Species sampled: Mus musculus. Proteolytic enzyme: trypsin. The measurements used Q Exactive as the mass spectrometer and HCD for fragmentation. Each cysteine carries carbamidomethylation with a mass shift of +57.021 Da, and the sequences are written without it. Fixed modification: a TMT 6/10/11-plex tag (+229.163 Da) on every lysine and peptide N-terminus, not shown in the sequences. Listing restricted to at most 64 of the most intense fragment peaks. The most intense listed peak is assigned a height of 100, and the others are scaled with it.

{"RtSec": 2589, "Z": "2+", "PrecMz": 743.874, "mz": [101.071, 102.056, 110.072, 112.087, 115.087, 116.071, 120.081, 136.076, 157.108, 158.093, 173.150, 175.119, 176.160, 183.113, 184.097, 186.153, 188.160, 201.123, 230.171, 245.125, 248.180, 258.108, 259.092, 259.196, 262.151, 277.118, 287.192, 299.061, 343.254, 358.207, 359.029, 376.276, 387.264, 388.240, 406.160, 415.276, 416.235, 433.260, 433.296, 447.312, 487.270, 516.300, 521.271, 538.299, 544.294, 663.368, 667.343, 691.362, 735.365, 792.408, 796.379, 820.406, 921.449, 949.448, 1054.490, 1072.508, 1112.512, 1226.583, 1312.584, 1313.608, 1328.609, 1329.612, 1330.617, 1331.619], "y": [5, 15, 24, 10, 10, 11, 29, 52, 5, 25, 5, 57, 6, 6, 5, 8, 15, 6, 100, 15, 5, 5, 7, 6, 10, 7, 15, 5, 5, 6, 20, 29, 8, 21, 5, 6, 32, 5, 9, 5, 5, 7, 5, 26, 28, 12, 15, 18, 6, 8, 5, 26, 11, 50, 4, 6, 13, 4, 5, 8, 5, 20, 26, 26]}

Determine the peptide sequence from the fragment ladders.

The precursor m/z of 743.874 at charge 2+ translates to a neutral mass of 1485.733 Da.

Start at 19.018 (water plus a proton) and follow the y series from the C-terminus:
y1 175.119: +156.101 = R
y2 262.151: +87.032 = S
y4 538.299: +276.148 = a gap that could be L/I + Y
y5 667.343: +129.044 = E
y6 796.379: +129.036 = E
MH+ exceeds the last y ion by 690.36, corresponding to a stretch of undetermined residues

Series: b; read from: N-terminus; start: a proton (1.007):
b1 287.192: +286.185 = G with the terminal +229.16
b2 416.235: +129.043 = E
b3 544.294: +128.059 = Q
b4 691.362: +147.068 = F
b5 820.406: +129.044 = E
b6 949.448: +129.042 = E
b7 1112.512: +163.064 = Y
From the end of the b ladder to the whole peptide (MH+, less water): 356.22 = a stretch of undetermined residues

Joining the ladders at b 1112.512 and y 262.151: 113.09 = L/I

Peptide matched to the spectrum: GEQFEEYLSR, computed mass 1485.730 Da. The steps do not tell L from I, so the letters chosen there are not shown by the ladders.

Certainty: 0.99
Ion assignments: 230.17 [whole tag], 175.12 [y1], 136.08 [immonium Y], 949.45 [b6], 416.24 [b2], 120.08 [immonium F], 544.29 [b3], 538.30 [y4], 820.41 [b5], 158.09 [y1-NH3], 388.24 [a2], 691.36 [b4], 667.34 [y5], 102.06 [immonium E], 245.13 [y2-NH3], 287.19 [b1], 1112.51 [b7], 663.37 [a4], 921.45 [a6], 262.15 [y2], 112.09 [immonium R-NH3], 792.41 [a5], 259.09 [internal-EE], 277.12 [internal-FE], 516.30 [a3], 201.12 [internal-LS], 259.20 [a1], 358.21 [y3-NH3], 735.37 [precursor-NH3++], 183.11 [internal-LS-H2O], 521.27 [y4-NH3], 101.07 [immonium Q], 796.38 [y6], 406.16 [internal-FEE], 258.11 [internal-EQ], 157.11 [y1-H2O], 1054.49 [y8-NH3]